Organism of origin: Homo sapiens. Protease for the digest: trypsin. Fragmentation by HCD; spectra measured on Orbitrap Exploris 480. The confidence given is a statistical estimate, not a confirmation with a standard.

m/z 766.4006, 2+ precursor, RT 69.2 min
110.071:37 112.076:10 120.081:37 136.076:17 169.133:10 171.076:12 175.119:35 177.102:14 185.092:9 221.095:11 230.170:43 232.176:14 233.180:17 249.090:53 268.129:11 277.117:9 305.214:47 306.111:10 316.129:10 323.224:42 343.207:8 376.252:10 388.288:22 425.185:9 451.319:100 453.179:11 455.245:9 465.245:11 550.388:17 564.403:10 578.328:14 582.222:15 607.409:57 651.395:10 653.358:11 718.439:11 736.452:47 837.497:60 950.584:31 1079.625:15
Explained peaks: 451.319: y1 | 837.497: y5 | 607.409: y3 | 249.090: b2 | 305.214: intact tag | 736.452: y4 | 120.081: immonium F | 950.584: y6 | 550.388: y2 | 582.222: b5 | 1079.625: y7 | 453.179: b4 | 221.095: a2 | 718.439: y4-H2O | 306.111: b3 | 277.117: internal-FE | 185.092: b2-CH4SO | 425.185: a4
Candidate peptides:
1) M[Oxidation]TGFELTEGVK[TMTpro], firm
Modified residues: oxidation on M1 and a TMTpro tag on K11 | Chemical formula: C61[13C]7H111N13[15N]2O22S | Monoisotopic mass: 1530.7924 Da | Mass error: -3.8 ppm | Explained intensity: 59% | Bond coverage: 9 of 10 | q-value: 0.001 | Organism: Homo sapiens | Stretches of unproven order: M1-T2